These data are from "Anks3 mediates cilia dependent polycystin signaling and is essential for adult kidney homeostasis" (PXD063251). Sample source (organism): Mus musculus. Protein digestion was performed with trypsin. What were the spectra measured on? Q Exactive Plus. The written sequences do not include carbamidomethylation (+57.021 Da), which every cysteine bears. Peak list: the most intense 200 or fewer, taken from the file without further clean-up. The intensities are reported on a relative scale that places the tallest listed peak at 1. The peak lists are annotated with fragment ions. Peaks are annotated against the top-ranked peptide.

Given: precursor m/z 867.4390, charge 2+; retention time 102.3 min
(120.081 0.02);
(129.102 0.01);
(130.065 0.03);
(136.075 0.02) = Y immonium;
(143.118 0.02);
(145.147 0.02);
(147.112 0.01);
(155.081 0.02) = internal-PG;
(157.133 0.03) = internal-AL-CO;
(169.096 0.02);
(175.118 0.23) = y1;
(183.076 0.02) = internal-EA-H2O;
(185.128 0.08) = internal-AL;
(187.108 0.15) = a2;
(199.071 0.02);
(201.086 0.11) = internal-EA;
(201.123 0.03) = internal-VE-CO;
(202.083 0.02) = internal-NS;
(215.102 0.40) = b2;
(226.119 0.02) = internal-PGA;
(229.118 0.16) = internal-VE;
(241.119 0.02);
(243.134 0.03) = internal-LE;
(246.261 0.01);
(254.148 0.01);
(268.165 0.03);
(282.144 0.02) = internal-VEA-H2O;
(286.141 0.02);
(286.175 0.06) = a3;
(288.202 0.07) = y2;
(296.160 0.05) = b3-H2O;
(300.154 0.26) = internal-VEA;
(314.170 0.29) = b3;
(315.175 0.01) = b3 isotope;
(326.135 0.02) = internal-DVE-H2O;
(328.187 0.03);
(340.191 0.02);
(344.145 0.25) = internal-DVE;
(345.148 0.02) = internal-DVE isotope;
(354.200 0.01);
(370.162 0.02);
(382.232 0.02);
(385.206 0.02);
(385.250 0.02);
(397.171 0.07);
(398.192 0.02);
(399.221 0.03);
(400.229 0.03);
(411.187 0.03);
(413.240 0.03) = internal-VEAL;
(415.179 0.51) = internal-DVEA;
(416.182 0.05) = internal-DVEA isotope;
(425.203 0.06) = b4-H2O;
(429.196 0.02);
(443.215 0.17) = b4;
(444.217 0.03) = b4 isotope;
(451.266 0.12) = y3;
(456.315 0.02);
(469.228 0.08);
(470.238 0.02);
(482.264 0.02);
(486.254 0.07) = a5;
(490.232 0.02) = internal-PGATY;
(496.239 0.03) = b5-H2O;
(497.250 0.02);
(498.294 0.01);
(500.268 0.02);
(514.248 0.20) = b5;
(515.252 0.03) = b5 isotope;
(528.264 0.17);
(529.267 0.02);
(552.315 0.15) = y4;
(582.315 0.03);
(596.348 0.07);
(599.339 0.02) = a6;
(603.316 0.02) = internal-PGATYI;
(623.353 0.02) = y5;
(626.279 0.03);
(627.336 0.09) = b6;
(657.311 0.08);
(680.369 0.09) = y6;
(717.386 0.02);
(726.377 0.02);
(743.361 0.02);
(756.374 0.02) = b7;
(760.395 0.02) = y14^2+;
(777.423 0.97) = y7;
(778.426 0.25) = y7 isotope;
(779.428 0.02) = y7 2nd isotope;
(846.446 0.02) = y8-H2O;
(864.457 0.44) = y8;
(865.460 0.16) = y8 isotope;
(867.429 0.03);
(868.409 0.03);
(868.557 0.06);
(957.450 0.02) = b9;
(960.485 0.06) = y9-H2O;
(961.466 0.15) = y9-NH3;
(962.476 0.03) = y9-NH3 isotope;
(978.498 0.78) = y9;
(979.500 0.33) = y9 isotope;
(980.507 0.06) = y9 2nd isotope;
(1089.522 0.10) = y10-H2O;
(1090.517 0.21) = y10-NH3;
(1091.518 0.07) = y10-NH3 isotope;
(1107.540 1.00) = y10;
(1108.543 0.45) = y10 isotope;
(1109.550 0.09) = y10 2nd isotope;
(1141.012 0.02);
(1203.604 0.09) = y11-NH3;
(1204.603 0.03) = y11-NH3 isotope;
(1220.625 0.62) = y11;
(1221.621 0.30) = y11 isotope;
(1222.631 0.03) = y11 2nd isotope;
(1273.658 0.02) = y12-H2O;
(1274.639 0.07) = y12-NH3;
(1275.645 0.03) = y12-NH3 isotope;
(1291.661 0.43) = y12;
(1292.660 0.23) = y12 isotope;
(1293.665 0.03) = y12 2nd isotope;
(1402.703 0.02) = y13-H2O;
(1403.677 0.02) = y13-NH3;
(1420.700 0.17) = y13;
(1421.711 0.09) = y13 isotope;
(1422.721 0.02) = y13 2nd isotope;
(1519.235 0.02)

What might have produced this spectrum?
VDVEALENSPGATYIR
Probability correct: 99%

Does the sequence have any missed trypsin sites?
Zero missed sites.

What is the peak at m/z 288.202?
At m/z 288.202: y2, corresponding to the last 2 residues (IR), charge 1+.